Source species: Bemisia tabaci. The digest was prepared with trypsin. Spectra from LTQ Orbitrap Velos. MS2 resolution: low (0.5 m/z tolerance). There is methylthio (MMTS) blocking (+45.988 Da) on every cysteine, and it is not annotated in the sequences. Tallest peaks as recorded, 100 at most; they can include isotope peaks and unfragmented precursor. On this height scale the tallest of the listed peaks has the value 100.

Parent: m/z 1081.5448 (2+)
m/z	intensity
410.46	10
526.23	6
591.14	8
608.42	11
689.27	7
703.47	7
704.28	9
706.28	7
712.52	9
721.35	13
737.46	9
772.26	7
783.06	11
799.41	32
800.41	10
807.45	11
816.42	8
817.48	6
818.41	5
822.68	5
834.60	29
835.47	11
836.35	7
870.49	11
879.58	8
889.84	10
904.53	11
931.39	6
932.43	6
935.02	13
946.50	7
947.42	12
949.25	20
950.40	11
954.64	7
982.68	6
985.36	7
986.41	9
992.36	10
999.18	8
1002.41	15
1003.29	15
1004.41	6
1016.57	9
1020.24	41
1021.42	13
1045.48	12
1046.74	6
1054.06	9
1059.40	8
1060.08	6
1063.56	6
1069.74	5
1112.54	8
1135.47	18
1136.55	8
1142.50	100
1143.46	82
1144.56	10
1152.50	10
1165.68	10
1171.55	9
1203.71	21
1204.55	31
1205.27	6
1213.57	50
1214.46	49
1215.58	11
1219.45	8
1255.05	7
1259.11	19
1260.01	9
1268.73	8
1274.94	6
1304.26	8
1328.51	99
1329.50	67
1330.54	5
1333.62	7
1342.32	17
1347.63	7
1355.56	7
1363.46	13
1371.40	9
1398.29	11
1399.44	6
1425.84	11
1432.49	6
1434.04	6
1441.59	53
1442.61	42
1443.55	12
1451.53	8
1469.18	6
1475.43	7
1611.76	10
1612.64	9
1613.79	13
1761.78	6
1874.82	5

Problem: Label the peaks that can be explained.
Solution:
799.41  y6
946.50  y7
1045.48  y8
1142.50  y9
1213.57  y10
1328.51  y11
1441.59  y12
1611.76  y14
870.49  y15 2+
949.25  b8
1020.24  b9
1363.46  b12
591.14  b5-NH3
704.28  b6-NH3
816.42  b7-H2O
931.39  b8-H2O
1002.41  b9-H2O
1003.29  b9-NH3
1432.49  b13-H2O
992.36  a9
721.35  b6 or y12 2+
800.41  y6 isotope
950.40  b8 isotope
1004.41  b9-NH3 isotope
1021.42  b9 isotope
1143.46  y9 isotope
1329.50  y11 isotope
1442.61  y12 isotope
1612.64  y14 isotope

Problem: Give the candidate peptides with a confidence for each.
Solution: MYQQGLIDAPVFSFYLNR
Est. probability: 0.99
Not ruled out: n/a